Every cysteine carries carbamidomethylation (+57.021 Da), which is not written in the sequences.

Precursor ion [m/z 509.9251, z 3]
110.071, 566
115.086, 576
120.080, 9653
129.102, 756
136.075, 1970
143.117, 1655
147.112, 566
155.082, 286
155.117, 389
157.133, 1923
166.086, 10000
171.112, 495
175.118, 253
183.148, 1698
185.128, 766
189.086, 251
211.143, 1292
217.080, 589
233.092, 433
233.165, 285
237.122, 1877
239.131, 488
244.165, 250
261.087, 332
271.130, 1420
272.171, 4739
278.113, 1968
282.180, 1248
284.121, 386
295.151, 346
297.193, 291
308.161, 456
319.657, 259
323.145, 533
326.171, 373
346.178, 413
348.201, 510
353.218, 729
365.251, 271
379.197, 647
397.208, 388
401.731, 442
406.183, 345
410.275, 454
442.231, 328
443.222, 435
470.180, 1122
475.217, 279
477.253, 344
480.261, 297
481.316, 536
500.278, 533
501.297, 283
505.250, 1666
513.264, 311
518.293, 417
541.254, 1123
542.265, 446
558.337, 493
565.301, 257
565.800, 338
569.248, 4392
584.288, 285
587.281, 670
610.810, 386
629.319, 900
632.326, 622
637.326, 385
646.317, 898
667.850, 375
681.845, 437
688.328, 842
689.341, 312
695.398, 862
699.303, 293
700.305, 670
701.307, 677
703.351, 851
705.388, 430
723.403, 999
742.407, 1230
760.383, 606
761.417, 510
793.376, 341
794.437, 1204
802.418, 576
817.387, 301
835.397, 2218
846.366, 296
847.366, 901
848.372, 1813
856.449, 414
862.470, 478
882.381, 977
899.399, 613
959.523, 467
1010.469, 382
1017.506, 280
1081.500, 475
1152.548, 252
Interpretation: GAGHM[Oxidation]VPTDKPLAAF, 99%
Modifications: oxidation on M5
Molecular formula: C68H106N18O20S
Calculated mass: 1526.7551 Da
Precursor error: -1.1 ppm
Bonds covered: 10 of 14
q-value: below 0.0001
Protein match: Lysosomal protective protein (CTSA, P10619)
Residues: 454-468
Taxon: Homo sapiens
Measured neutral mass: 1526.753 Da
Peptide ends: one end was not made by the enzyme
Residues whose order the peaks leave open: G1-H4, P11-L12
Explained peaks: 166.086 is y1 | 237.122 is y2 | 308.161 is y3 | 518.293 is y5 | 761.417 is y7 | 862.470 is y8 | 959.523 is y9 | 480.261 is y9^2+ | 323.145 is b4 | 470.180 is b5 | 569.248 is b6 | 882.381 is b9 | 1010.469 is b10 | 610.810 is b12^2+ | 646.317 is b13^2+ | 681.845 is b14^2+ | 406.183 is b5-CH4SO | 505.250 is b6-CH4SO | 703.351 is b8-CH4SO | 637.326 is b13-H2O^2+ | 295.151 is a4 | 541.254 is a6 | 282.180 is int PLA | 353.218 is int PLAA | 410.275 is int KPLA | 442.231 is int PTDK | 110.071 is imm(H) | 120.080 is imm(F)

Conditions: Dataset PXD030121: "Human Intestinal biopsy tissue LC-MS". The sample comes from Homo sapiens. Biopsy ground in liquid nitrogen, TCA/acetone precipitation, urea solubilisation, reduction/alkylation, trypsin digestion; EASY-nLC 1200 nanoflow LC, Orbitrap Exploris 480, label-free. Sample details: material: colon biopsy tissue; clinical group: severe ulcerative colitis; treatment: none (no infliximab history). The proteins had been digested by trypsin. MS/MS on Orbitrap Exploris 480, fragmentation by HCD.